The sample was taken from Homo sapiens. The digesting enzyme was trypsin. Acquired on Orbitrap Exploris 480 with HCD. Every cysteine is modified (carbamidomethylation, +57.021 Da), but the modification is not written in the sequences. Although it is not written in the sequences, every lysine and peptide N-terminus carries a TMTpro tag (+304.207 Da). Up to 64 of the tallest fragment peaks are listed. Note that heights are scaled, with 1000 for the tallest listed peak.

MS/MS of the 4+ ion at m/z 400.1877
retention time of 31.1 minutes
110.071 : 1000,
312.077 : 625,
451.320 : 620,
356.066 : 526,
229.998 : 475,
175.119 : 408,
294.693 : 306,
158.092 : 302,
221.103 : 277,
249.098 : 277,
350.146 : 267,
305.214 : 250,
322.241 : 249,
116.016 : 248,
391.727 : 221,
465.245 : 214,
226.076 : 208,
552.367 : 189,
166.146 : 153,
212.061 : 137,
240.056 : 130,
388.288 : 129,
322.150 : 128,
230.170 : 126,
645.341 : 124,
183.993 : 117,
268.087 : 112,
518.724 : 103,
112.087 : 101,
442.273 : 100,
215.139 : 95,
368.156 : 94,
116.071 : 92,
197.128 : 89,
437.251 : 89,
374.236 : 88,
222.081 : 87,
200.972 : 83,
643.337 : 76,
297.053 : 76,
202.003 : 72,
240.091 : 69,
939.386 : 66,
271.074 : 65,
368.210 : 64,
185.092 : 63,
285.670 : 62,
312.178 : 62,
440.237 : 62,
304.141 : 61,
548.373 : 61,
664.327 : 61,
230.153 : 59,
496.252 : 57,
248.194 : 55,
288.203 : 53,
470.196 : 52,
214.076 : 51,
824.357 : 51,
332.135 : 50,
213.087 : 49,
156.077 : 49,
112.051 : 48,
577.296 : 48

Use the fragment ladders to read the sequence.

Since the precursor at m/z 400.1877 has charge 4+, its neutral mass is 1596.722 Da.

y ladder, starting at 19.018 for water plus a proton, read from the C-terminus:
y1 175.119: +156.101 = R
y2 312.178: +137.059 = H
y3 440.237: +128.059 = Q
y4 577.296: +137.059 = H
y5 664.327: +87.031 = S
y6 824.357: +160.030 = C(+57.02)
y7 939.386: +115.029 = D
Step from the last y ion to MH+: 658.34 = residues not identified by this step

Putting the steps together: <658.34>DCSHQHR. This is not a full sequence.

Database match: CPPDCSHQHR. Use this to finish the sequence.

- (tmtpro)-C(cam)PP: calculated 658.343, observed 658.34
The whole peptide comes to 1596.721 Da, against 1596.722 measured.

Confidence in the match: near certain
Ions assigned: y1 +R at 175.119; y2 +H at 312.178; y3 +Q at 440.237; y4 +H at 577.296; y5 +S at 664.327; y6 +C at 824.357; y7 +D at 939.386; y7++ at 470.196; y8++ +P at 518.724; b1 +C at 465.245; y1-NH3 at 158.092; a1 at 437.251; imm H at 110.071; imm R-NH3 at 112.087; whole tag at 305.214